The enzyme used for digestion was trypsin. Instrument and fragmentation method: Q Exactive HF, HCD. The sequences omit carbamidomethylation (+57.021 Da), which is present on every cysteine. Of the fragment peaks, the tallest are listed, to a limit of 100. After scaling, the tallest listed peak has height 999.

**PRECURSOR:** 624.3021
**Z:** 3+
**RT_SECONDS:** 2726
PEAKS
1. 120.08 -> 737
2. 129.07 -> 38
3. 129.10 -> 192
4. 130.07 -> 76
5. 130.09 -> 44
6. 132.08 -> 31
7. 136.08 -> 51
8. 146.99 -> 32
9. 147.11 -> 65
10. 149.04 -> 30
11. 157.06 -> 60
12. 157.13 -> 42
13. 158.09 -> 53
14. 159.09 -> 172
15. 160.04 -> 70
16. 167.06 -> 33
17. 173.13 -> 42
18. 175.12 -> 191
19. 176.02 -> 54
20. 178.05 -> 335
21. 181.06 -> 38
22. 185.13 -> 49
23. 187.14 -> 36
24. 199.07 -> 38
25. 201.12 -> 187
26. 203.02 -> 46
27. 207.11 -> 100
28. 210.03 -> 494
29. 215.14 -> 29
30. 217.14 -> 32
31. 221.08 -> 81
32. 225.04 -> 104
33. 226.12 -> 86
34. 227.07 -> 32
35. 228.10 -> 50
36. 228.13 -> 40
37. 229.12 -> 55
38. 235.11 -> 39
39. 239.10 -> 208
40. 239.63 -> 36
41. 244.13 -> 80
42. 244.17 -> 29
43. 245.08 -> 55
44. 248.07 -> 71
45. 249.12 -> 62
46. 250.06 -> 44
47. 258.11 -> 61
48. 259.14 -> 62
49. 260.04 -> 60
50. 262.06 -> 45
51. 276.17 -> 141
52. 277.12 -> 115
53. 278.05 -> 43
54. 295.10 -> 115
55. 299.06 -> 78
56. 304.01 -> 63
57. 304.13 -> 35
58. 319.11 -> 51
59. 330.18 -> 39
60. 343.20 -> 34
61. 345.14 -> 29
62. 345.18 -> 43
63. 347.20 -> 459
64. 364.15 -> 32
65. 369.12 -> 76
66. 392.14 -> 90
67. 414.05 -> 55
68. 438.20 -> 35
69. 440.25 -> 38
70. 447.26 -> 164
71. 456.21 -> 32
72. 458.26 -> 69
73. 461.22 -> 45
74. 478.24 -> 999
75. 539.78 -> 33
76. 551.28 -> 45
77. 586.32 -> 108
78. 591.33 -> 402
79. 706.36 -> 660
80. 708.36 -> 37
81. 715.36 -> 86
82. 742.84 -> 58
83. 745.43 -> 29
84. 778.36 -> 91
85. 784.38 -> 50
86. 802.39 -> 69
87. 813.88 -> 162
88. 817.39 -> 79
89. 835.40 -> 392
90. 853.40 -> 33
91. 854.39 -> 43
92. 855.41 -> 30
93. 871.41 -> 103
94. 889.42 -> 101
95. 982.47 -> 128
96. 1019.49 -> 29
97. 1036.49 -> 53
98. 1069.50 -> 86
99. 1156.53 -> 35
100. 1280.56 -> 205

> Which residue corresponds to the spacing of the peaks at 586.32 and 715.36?
Measured gap 129.04 versus residue mass 129.04: a match to glutamate (E).

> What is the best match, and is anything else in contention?
DKTLQESSFEDIMATR
Reliability: confident, 98%

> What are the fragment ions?
imm. F: 120.08
y(1)-17: 158.09
y(1): 175.12
int TL-28: 187.14
int DI-28: 201.12
int SF-28: 207.11
int TL: 215.14
b(2)-18: 226.12
int ED-18: 227.07
int DI: 229.12
int SF: 235.11
y(4)^2+: 239.63
b(2): 244.13
int ED: 245.08
int FE-28: 249.12
int QE: 258.11
y(2)-17: 259.14
y(2): 276.17
int FE: 277.12
int MAT: 304.13
y(3)-17: 330.18
int TLQ: 343.20
int QES: 345.14
b(3): 345.18
y(3): 347.20
int SFE: 364.15
int FED: 392.14
b(4)-18: 440.25
b(4): 458.26
y(4)-17: 461.22
y(4): 478.24
b(5): 586.32
y(5): 591.33
y(6): 706.36
b(6): 715.36
b(7)-18: 784.38
b(7): 802.39
y(7)-18: 817.39
y(7): 835.40
b(8)-18: 871.41
b(8): 889.42
y(8): 982.47
b(9): 1036.49
y(9): 1069.50
y(10): 1156.53
b(11): 1280.56

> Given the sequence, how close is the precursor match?
m/z (calc) = 624.2999; error = +3.5 ppm.